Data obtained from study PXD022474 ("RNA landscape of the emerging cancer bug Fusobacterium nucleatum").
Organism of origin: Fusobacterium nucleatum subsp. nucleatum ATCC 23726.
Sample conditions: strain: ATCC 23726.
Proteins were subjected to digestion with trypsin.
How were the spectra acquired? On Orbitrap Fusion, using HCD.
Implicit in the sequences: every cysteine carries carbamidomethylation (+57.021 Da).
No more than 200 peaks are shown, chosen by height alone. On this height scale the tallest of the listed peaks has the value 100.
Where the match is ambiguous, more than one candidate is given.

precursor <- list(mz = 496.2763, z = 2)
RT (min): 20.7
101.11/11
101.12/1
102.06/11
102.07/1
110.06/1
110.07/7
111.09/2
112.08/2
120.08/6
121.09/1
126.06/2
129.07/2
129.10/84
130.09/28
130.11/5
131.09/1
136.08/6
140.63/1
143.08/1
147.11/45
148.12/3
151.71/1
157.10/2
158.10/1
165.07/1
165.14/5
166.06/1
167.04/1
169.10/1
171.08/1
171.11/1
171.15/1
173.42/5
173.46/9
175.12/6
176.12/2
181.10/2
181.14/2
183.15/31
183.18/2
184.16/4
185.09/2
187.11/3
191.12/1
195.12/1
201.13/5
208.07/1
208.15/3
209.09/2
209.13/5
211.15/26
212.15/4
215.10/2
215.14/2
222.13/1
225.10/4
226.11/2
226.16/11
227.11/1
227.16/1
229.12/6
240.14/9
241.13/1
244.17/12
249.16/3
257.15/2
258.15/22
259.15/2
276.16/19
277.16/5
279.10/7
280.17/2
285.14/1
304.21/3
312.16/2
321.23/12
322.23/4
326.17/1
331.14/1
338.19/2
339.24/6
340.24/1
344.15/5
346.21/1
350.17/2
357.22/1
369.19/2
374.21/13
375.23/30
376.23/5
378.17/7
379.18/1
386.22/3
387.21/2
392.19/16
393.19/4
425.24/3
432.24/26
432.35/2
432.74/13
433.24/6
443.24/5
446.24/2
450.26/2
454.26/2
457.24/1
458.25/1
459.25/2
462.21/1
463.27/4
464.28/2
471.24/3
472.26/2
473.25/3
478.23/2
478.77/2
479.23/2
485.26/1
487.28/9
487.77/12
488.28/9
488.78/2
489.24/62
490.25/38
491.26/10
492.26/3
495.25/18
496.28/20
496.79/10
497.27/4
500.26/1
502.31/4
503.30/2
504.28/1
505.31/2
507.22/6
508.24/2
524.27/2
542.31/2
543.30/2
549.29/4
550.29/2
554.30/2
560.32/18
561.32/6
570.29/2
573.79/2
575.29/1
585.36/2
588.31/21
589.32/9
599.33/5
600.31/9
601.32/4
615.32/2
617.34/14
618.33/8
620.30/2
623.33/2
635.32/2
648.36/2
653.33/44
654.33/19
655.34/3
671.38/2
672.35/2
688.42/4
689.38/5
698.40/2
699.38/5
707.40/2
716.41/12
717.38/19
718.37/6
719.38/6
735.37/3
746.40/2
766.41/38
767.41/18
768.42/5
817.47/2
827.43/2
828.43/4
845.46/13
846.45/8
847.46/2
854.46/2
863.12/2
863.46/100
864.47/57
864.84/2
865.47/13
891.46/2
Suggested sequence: KPLYDVEK
Confidence: 0.99
Calculated monoisotopic mass: 990.5386 Da
Error: -0.6 ppm
Explained intensity: 74%
Taxon: Fusobacterium nucleatum
Order not shown by the fragments: none
Labelled peaks: y_7 = 863.46 | y_1-18 = 129.10 | int. PLYD = 489.24 | y_7 iso1 = 864.47 | y_1 = 147.11 | y_5 = 653.33 | y_4 = 490.25 | y_6 = 766.41 | int. PL-28 = 183.15 | y_3 = 375.23 | y_1-17 = 130.09 | int. PL = 211.15 | y_7^2 = 432.24 | y_2-18 = 258.15 | int. PLYDV = 588.31 | y_2 = 276.16 | y_5 iso1 = 654.33 | y_6 iso1 = 767.41 | int. LYD = 392.19 | b_5 = 617.34 | b_7 = 845.46 | y_7^2 iso1 = 432.74 | int. PLY = 374.21 | y_7 iso2 = 865.47 | b_3-18 = 321.23 | b_6 = 716.41 | prec-17^2 = 487.77 | E immonium = 102.06 | a_1 = 101.11 | b_2 = 226.16 | int. LYDV = 491.26 | prec-18^2 = 487.28 | int. PLYDV iso1 = 589.32 | prec-17^2 iso1 = 488.28 | b_5-17 = 600.31 | b_7 iso1 = 846.45 | int. YD = 279.10 | int. YDV = 378.17 | int. YDVE = 507.22 | int. VE = 229.12 | b_3 = 339.24 | Y immonium = 136.08 | y_7^2 iso2 = 433.24 | int. VE-28 = 201.13 | int. LY = 277.16 | y_6 iso2 = 768.42 | b_6-17 = 699.38 | y_3 iso1 = 376.23 | y_1-18 iso1 = 130.11 | b_2-17 = 209.13 | b_5-18 = 599.33 | b_5-17 iso1 = 601.32 | b_4 = 502.31 | int. LYD iso1 = 393.19 | b_7-17 = 828.43 | int. PL-28 iso1 = 184.16 | int. PL iso1 = 212.15 | y_5 iso2 = 655.34 | y_1 iso1 = 148.12 | b_2-18 = 208.15 | int. LY-28 = 249.16 | int. LYDV iso1 = 492.26 | y_5-18 = 635.32 | y_2-18 iso1 = 259.15 | prec-17^2 iso2 = 488.78 | b_7-18 = 827.43 | b_6-18 = 698.40 | b_7 iso2 = 847.46 | int. YDV iso1 = 379.18 | y_1-17 iso1 = 131.09 | b_2 iso1 = 227.16 | y_3-18 = 357.22